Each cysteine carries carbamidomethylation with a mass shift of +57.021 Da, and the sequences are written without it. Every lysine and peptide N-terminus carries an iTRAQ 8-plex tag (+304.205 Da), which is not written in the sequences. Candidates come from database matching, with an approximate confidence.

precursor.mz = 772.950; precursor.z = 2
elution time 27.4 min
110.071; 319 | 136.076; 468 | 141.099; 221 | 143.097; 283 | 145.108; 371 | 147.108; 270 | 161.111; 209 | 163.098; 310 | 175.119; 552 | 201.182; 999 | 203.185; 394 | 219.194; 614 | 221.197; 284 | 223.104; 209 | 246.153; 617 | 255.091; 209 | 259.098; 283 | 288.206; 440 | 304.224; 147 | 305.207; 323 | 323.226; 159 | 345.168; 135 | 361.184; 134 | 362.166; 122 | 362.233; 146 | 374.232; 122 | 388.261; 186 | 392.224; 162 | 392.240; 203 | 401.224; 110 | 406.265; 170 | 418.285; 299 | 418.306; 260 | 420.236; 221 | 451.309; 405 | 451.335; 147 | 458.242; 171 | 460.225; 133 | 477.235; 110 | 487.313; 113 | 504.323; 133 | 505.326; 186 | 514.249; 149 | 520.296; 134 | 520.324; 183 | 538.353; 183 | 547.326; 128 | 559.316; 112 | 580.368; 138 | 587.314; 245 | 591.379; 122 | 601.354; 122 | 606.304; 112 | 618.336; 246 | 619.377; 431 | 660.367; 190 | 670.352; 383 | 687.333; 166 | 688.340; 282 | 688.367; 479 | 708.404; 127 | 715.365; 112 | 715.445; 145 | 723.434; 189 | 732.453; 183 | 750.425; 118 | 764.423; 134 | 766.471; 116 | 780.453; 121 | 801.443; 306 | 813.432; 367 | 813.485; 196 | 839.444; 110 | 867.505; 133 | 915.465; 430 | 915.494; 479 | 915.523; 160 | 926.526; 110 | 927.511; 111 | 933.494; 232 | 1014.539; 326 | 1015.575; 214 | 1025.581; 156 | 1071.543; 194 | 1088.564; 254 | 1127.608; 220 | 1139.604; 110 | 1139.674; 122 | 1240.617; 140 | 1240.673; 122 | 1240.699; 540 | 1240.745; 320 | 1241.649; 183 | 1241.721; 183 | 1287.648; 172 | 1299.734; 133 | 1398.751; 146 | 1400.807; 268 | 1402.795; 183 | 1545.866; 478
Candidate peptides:
- TNVIPIIEDAR (fairly confident)
PTMs: only the fixed ones; Share of listed intensity explained: 14%; Bonds covered: 7 of 10; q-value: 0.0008; Stretches of unproven order: P5-E8
Peak assignments: 175.119 y(1) | 246.153 y(2) | 361.184 y(3) | 813.432 y(7) | 926.526 y(8) | 1025.581 y(9) | 406.265 b(1) | 520.296 b(2) | 619.377 b(3) | 732.453 b(4) | 1299.734 b(9) | 601.354 b(3)-H2O | 591.379 a(3) | 764.423 prec-NH3²⁺

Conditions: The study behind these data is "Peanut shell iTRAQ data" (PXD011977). The biological material was derived from Arachis hypogaea. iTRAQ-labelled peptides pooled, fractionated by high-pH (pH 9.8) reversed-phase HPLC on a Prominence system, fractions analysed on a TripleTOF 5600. Conditions of this sample: run type: fraction series; material: shell; extract: high-pH reversed-phase peptide fraction; itraq channels: mixed treatment conditions. Digested with trypsin. Which instrument? TripleTOF 5600.